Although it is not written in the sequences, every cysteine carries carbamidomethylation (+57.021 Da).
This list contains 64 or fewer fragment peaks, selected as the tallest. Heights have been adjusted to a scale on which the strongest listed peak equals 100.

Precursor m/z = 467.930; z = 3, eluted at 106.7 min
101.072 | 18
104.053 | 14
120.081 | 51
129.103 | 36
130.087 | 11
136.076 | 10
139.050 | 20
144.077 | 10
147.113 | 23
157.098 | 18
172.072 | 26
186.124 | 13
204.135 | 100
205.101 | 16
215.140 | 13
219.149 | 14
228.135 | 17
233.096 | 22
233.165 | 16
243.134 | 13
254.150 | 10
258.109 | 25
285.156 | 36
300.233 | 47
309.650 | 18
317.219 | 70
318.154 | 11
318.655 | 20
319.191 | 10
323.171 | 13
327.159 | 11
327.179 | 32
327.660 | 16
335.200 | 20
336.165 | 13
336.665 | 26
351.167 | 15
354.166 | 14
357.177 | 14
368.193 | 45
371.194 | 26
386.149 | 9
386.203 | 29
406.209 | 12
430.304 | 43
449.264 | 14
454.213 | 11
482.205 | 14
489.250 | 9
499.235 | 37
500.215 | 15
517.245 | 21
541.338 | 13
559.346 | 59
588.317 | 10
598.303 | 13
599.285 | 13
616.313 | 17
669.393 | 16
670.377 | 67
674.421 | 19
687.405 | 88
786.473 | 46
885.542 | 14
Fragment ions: y2 204.135; y6 687.405; y3 317.219; y6-NH3 670.377; y5 559.346; y7 786.473; b4-H2O 368.193; y4 430.304; b5-H2O 499.235; y1-H2O 129.103; b3 285.156; b4 386.203; b2 172.072; int QEL 371.194; int QE 258.109; y1 147.113; int TM 233.096; b5 517.245; y6-H2O²⁺ 335.200; imm. Q 101.072; b6 616.313; int VQ 228.135; y6-H2O 669.393; int TM-CO 205.101; b5-NH3 500.215; y8 885.542; int VQE 357.177; imm. M 104.053; b6-H2O 598.303; int EL 243.134; int LT 215.140; b6-NH3 599.285; y5-H2O 541.338; y2-H2O 186.124; y1-NH3 130.087; a6 588.317; a2 144.077; a5 489.250
Top candidate: NGLTMVVQELLGK, very strong
Theoretical neutral mass: 1400.7697 Da; Intensity explained: 70%; Bonds covered: 11 of 12

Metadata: This sample is of Homo sapiens origin. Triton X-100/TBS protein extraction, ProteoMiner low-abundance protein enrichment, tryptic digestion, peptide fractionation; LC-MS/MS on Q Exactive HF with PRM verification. Sample details: material: bladder tissue; method: LC-MS/MS, Q Exactive HF. Enzyme used for proteolysis: trypsin. Fragmentation technique: HCD.